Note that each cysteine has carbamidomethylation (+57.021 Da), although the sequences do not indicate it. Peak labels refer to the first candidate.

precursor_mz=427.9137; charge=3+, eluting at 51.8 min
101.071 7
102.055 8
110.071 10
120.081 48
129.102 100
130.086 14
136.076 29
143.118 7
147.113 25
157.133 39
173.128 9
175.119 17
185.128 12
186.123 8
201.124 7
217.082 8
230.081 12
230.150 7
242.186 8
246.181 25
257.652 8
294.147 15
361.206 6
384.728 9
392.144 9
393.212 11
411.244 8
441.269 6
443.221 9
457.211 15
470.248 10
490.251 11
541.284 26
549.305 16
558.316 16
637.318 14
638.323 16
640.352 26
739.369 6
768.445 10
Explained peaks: 175.119 y1, 470.248 y4, 541.284 y5, 640.352 y6, 768.445 y7, 384.728 y7++, 441.269 y8++, 549.305 y10++, 185.128 b2, 157.133 a2, 110.071 immonium H
Best hit: ALTDIKVATGHR [99%]
Chemical formula: C55H96N18O17
Theoretical neutral mass: 1280.7201 Da
Protein match: Synaptophysin-like protein 1 (Sypl1, O09117)
Observed mass: 1280.719 Da
Residues the ladder does not order: A1-L2, T3-D4, T9-H11

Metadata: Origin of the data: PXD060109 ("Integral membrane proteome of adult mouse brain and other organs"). Organism of origin: Mus musculus. Enzyme: trypsin.